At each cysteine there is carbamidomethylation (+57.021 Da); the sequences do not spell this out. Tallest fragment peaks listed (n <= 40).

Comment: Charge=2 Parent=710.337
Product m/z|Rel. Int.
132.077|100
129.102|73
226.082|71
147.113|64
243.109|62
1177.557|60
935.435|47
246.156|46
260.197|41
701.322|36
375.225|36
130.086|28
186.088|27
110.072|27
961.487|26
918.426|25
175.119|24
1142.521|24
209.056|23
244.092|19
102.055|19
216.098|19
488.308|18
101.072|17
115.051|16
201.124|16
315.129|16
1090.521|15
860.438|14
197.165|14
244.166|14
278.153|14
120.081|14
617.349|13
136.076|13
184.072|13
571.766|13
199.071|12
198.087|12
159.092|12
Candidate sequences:
- NQSETNEEIDLK - 0.99
Modified residues: none
Matched intensity: 56%
Cleavages seen: 9 of 11
From protein: PH domain-containing protein (C26B9.1, Q18202)
Measured neutral mass: 1418.659 Da
Stretches of unproven order: N1-Q2, N6-E7
Labelled peaks: {"y(1)-H2O": 129.102, "b(2)-NH3": 226.082, "y(1)": 147.113, "b(2)": 243.109, "y(10)": 1177.557, "y(2)": 260.197, "p-H2O++": 701.322, "y(3)": 375.225, "y(1)-NH3": 130.086, "y(8)": 961.487, "int(NE)": 244.092, "E immonium": 102.055, "int(QS)": 216.098, "y(4)": 488.308, "Q immonium": 101.072, "y(9)": 1090.521, "y(7)": 860.438, "y(5)": 617.349, "int(QS-H2O)": 198.087}

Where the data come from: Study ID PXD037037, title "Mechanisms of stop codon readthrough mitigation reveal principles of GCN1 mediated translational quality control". The study covers Caenorhabditis elegans and Homo sapiens. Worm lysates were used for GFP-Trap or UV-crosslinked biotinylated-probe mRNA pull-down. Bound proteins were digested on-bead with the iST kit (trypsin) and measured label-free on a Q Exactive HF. enzyme=trypsin. Instrument and fragmentation method: Q Exactive HF, HCD.